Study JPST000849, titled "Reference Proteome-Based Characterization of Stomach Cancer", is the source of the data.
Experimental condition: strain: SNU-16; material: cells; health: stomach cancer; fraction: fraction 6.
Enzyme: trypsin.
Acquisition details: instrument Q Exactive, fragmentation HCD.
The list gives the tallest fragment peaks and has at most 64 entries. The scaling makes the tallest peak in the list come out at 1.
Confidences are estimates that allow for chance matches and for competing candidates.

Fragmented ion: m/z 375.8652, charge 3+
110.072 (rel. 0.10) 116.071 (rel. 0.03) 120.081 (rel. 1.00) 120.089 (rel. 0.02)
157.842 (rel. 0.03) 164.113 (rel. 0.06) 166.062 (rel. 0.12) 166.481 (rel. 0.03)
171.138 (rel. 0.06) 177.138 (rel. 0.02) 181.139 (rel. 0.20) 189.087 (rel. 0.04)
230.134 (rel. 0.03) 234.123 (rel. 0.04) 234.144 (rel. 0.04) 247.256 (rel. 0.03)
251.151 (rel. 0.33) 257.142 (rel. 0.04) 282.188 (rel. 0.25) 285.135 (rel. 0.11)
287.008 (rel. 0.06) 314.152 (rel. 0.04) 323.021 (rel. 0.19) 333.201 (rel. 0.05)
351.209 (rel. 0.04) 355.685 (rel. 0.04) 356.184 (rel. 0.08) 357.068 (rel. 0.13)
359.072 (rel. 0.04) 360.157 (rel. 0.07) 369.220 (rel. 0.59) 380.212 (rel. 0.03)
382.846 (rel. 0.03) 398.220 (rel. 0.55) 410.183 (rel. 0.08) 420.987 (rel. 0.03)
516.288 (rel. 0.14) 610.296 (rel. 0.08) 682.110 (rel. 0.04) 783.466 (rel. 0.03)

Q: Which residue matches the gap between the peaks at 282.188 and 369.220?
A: A difference of 87.032 is observed; it matches serine (S), residue mass 87.032.

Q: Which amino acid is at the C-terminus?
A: It is arginine (R).

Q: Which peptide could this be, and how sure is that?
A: IHFPDFSTR[Label:13C(6)] - secure

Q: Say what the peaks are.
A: {"y1+": 181.139, "y2+": 282.188, "y3+": 369.220, "y4+": 516.288, "b2+": 251.151, "b3+": 398.220, "b5+": 610.296, "y1-NH3+": 164.113, "y3-H2O+": 351.209, "y6-H2O++": 355.685, "b3-H2O+": 380.212, "internal-ST": 189.087, "internal-HF-CO": 257.142, "internal-HF": 285.135, "internal-FPD": 360.157, "immonium H": 110.072, "immonium F": 120.081}

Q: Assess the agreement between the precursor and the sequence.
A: The calculated m/z is 375.8643, so the error is +2.4 ppm.

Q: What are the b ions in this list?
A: b2, b3 and b5.

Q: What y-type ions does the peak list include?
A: y1, y2, y3 and y4.

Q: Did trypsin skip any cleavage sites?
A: There are none.